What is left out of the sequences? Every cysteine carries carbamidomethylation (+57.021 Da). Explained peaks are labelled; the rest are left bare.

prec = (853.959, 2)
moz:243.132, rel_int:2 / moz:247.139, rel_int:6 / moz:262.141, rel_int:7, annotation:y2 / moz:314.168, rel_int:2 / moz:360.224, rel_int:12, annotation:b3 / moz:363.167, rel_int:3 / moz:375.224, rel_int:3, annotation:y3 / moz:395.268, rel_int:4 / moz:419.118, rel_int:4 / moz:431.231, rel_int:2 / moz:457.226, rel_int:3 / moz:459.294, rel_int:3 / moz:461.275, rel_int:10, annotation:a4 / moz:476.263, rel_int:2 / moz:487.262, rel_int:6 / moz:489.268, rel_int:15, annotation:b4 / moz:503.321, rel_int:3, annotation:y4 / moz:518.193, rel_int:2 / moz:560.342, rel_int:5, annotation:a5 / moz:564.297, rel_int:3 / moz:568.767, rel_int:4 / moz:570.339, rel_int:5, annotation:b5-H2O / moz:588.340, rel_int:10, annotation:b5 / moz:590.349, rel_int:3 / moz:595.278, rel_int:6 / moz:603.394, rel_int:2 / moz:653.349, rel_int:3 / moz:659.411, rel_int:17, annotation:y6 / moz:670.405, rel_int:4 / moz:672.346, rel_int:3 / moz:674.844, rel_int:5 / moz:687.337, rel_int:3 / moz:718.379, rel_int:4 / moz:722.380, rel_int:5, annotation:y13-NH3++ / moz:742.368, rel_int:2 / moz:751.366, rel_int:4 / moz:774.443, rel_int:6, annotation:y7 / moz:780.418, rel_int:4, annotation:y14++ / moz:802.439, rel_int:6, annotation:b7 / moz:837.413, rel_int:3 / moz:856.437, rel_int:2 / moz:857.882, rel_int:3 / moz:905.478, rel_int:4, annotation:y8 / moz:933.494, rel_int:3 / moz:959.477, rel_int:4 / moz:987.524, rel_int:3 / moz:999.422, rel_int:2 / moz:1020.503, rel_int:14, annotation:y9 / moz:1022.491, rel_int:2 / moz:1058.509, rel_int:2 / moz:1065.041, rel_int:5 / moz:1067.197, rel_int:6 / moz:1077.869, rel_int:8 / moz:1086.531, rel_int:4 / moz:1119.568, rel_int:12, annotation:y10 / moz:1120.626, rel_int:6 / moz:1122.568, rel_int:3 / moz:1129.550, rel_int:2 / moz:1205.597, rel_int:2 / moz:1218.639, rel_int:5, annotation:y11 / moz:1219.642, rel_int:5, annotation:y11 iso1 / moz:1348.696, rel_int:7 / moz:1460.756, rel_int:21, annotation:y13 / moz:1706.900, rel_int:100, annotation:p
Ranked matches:
  FVLEVVDMDGVKIDK | confident
Modified residues: none | Monoisotopic mass: 1705.8961 Da | Backbone bonds with an ion: 12 of 14 | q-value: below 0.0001 | Order not shown by the fragments: G10-V11, D14-K15

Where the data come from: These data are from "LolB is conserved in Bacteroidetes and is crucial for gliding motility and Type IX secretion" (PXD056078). Origin (species): Flavobacterium johnsoniae. The protease used was trypsin. The experiment used timsTOF Pro as its mass spectrometer.